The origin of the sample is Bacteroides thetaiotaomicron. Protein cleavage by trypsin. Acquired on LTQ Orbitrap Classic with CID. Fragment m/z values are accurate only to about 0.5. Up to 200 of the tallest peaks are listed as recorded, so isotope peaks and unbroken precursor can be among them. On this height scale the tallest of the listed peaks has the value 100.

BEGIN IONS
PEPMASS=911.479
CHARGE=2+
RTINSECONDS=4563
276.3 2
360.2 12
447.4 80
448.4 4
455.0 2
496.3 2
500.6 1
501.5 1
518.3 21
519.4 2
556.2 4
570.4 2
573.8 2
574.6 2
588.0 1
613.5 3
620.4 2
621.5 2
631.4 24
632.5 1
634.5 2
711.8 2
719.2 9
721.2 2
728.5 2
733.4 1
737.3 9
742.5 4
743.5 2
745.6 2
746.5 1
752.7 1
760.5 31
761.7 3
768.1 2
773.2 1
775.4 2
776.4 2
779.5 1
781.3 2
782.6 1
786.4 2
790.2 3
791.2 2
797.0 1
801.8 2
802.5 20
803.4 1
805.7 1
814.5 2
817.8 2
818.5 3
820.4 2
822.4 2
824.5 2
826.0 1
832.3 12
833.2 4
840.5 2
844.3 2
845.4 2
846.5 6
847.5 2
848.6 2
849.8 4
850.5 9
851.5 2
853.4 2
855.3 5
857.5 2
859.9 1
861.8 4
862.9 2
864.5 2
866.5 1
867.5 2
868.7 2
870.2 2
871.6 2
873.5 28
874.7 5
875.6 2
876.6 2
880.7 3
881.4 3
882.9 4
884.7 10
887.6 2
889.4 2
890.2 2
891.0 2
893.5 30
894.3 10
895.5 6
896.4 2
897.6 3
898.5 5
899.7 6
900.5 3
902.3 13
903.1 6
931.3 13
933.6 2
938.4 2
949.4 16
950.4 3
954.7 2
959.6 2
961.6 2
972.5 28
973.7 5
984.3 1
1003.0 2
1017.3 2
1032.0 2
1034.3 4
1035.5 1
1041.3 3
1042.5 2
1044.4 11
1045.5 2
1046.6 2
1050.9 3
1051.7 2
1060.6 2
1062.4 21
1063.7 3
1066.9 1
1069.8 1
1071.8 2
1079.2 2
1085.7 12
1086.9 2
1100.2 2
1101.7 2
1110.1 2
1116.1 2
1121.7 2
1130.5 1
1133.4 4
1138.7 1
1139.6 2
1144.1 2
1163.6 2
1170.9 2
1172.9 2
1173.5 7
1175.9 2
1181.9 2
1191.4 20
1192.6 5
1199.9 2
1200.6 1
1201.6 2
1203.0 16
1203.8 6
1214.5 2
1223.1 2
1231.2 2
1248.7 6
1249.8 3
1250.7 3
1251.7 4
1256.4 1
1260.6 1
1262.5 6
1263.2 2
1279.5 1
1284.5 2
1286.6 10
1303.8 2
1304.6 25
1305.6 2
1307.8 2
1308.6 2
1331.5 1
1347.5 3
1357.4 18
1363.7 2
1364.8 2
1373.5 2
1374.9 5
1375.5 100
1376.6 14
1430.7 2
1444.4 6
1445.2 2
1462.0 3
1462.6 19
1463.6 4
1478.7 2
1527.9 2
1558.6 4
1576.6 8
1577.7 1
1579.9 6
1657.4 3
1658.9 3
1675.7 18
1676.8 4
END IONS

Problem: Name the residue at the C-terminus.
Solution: That is lysine (K).

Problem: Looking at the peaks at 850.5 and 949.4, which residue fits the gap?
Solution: The spacing of 98.9 matches valine (V), whose residue mass is 99.1.

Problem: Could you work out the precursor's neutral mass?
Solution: Computed: 1820.943 Da. Method: (m/z − 1.00728) × 2.

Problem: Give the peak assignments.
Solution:
- 360.2: y3
- 447.4: y4
- 448.4: y4 iso1
- 518.3: y5
- 519.4: y5 iso1
- 556.2: b5-H2O
- 631.4: y6
- 632.5: y6 iso1
- 719.2: b6-H2O
- 737.3: b6
- 760.5: y7
- 822.4: a7
- 832.3: b7-H2O
- 833.2: b7-H2O iso1
- 850.5: b7
- 851.5: b7 iso1
- 873.5: y8
- 874.7: y8 iso1
- 902.3: p-H2O++
- 931.3: b8-H2O
- 949.4: b8
- 950.4: b8 iso1
- 972.5: y9
- 973.7: y9 iso1
- 1044.4: b9-H2O
- 1045.5: b9-H2O iso1
- 1062.4: b9
- 1085.7: y10
- 1086.9: y10 iso1
- 1173.5: b10-H2O
- 1191.4: b10
- 1248.7: y11
- 1249.8: y11 iso1
- 1286.6: b11-H2O
- 1304.6: b11
- 1305.6: b11 iso1
- 1363.7: y12
- 1364.8: y12 iso1
- 1375.5: b12
- 1376.6: b12 iso1
- 1462.6: b13
- 1463.6: b13 iso1
- 1478.7: y13
- 1558.6: b14-H2O
- 1576.6: b14
- 1577.7: b14 iso1
- 1579.9: y14
- 1658.9: b15-NH3
- 1675.7: b15
- 1676.8: b15 iso1

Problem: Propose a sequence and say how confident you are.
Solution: EITDDYIVLEIASNVK
Assignment confidence: confident, 99%

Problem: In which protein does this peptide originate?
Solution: Sec translocon accessory complex subunit YajC (yajC, A0A0P0FGI8), residues 70 to 85.

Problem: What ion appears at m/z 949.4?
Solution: m/z: 949.4 | Ion: b8 | Description: the first 8 residues (EITDDYIV), charge 1+